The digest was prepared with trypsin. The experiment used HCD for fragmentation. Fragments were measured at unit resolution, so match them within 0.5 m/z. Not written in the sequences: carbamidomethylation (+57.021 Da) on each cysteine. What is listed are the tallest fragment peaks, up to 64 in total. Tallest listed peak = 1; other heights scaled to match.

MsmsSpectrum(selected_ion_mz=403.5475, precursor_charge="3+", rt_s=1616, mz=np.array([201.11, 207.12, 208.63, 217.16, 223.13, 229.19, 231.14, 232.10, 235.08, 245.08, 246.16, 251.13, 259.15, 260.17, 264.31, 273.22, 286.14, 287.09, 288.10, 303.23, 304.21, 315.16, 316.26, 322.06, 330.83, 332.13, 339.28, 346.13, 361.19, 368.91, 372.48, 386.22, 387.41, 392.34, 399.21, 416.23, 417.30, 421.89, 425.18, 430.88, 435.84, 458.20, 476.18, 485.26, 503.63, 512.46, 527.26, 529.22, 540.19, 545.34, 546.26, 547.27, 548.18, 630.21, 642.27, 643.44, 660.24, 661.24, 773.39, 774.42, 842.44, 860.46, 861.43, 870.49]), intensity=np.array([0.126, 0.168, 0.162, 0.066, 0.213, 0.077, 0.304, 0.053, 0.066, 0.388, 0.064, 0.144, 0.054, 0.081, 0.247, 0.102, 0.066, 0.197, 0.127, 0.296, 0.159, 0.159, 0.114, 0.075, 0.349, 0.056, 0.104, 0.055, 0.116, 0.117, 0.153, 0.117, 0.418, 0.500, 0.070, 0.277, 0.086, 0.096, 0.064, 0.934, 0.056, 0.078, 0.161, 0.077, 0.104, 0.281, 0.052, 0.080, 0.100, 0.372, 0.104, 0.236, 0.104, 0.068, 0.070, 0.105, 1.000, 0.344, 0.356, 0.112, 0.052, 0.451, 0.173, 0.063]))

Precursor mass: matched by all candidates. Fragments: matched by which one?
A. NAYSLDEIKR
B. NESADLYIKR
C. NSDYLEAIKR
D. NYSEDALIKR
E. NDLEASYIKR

Option A. Matched ions (b and y): 14 for A, 6 for B, 4 for C, 5 for D and 6 for E.

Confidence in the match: 99%
Interpreted peaks:
ion	m/z
y2	303.23
y3	416.23
y3²⁺	208.63
y4	545.34
y4²⁺	273.22
y5	660.24
y5²⁺	330.83
y6	773.39
y6²⁺	387.41
y7	860.46
y7²⁺	430.88
y8²⁺	512.46
y2-NH3	286.14
y3-NH3	399.21
y4-H2O	527.26
y7-H2O	842.44
y7-H2O²⁺	421.89
b3-NH3	332.13
y3 13C	417.30
y4 13C	546.26
y5 13C	661.24
y6 13C	774.42
y7 13C	861.43